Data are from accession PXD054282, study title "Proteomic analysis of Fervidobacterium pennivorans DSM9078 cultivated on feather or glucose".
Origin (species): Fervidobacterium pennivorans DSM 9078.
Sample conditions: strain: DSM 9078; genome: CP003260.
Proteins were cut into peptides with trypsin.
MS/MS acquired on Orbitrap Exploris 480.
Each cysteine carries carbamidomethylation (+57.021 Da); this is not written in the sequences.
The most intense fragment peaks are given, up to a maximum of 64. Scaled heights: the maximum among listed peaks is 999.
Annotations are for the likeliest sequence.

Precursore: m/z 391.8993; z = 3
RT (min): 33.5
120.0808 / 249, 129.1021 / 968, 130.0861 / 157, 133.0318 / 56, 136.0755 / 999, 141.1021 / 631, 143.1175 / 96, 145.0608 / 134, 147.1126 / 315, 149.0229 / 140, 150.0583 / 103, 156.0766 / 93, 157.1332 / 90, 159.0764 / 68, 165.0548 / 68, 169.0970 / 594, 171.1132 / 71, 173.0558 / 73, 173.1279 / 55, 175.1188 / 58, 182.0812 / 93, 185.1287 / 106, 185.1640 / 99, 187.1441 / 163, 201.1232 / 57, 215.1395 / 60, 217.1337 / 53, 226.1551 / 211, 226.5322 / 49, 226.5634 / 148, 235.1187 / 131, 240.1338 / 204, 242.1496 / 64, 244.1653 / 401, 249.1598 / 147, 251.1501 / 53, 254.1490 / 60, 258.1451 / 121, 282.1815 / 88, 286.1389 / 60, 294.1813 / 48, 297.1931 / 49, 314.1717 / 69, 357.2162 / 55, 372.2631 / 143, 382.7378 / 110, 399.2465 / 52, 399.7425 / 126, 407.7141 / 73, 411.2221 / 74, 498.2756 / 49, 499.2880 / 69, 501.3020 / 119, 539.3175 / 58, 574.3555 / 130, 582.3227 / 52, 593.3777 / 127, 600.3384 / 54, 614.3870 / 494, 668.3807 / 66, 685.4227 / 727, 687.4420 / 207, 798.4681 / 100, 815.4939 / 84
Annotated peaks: 129.1021 y1-H2O, 147.1126 y1, 687.4420 y6, 130.0861 y1-NH3, 145.0608 b2, 574.3555 y5, 399.7425 y7-NH3 2+, 258.1451 y2-H2O, 798.4681 y7-NH3, 815.4939 y7, 600.3384 b6, 399.2465 y7-H2O 2+, 582.3227 b6-H2O
Top hit: SGTLQLGKLEK
Match confidence: very likely, 90%
Elemental formula: C51H92N14O17 | Calculated mass: 1172.6765 Da | Precursor mass error: -0.4 ppm | Explained intensity: 24% | Bonds covered: 5 of 10 | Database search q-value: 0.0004 | From protein: Tetratricopeptide repeat protein (Ferpe_1284, H9UCX1) | Residues: 201-211 | Measured neutral mass: 1172.676 Da | Order not fixed by the main ion series: S1-G2, T3-L4, G7-E10